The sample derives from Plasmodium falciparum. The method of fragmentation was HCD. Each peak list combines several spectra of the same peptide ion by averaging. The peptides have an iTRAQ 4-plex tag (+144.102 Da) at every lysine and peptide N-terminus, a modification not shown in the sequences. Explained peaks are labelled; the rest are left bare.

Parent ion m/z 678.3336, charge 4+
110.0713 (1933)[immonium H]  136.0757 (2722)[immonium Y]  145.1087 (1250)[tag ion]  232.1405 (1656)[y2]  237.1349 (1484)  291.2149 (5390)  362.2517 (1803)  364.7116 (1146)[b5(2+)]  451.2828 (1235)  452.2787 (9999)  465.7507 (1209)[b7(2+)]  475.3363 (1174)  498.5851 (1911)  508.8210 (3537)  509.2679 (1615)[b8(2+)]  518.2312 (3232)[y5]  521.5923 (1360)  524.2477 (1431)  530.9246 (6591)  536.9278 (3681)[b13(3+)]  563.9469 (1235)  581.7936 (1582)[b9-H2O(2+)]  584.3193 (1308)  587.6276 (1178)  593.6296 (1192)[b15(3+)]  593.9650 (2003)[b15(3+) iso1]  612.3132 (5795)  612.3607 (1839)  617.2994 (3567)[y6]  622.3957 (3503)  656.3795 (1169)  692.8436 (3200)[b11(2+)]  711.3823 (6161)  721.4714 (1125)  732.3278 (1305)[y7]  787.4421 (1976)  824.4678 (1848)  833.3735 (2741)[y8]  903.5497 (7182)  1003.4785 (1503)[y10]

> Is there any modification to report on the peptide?
No modification to report.

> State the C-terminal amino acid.
R (arginine).

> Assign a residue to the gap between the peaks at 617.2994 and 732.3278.
The gap is 115.0284, which matches aspartate (D), residue mass 115.0269.

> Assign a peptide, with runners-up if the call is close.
{"LRGEQMASYFGHSVAVTDVNGDGR": "99%"}